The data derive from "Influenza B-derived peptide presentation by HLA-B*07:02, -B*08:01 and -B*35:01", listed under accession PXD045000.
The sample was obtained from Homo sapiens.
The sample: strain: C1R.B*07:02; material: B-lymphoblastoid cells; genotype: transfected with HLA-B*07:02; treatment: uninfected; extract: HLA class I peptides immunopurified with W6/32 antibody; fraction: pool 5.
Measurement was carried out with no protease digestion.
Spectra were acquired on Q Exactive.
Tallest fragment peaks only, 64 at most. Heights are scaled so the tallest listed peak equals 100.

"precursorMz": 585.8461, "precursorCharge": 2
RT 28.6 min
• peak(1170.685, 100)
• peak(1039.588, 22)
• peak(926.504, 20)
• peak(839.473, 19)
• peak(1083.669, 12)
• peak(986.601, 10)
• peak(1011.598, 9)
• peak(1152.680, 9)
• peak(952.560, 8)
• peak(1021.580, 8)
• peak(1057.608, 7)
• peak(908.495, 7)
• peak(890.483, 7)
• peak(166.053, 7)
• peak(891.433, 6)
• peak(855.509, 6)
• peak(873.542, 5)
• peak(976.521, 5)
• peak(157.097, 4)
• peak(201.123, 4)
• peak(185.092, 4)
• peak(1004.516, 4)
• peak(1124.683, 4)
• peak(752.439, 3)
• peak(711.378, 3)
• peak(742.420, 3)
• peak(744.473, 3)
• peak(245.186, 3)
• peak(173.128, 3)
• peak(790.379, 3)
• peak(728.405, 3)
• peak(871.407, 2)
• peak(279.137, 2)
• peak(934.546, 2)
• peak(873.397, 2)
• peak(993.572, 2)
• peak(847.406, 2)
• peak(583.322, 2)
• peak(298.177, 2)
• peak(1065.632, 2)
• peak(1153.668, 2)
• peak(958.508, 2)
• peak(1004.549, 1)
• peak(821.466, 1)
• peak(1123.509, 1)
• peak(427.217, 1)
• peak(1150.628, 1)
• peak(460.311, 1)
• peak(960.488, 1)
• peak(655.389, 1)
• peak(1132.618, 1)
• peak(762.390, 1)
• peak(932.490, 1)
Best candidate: SPIERQKSLL
P(correct): 99%
PTMs: none
Elemental formula: C51H91N15O16
Monoisotopic mass: 1169.6768 Da
Share of listed intensity explained: 67%
Bond coverage: 8 of 9
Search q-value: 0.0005
From protein: WD repeat- and FYVE domain-containing protein 4 (WDFY4, Q6ZS81)
Location: 61-70
Taxon: Homo sapiens
Observed mass: 1169.678 Da
Residues the ladder does not order: S1-P2
Fragment assignments: prec (1170.685); b9 (1039.588); b8 (926.504); b7 (839.473); y8 (986.601); a9 (1011.598); b9-H2O (1021.580); b8-H2O (908.495); y7-H2O (855.509); a2 (157.097); b2 (185.092); internal PIERQK (752.439); b6 (711.378); y6 (744.473); y2 (245.186); b5 (583.322); b3 (298.177); y9-H2O (1065.632); b7-H2O (821.466); b4 (427.217); y4 (460.311)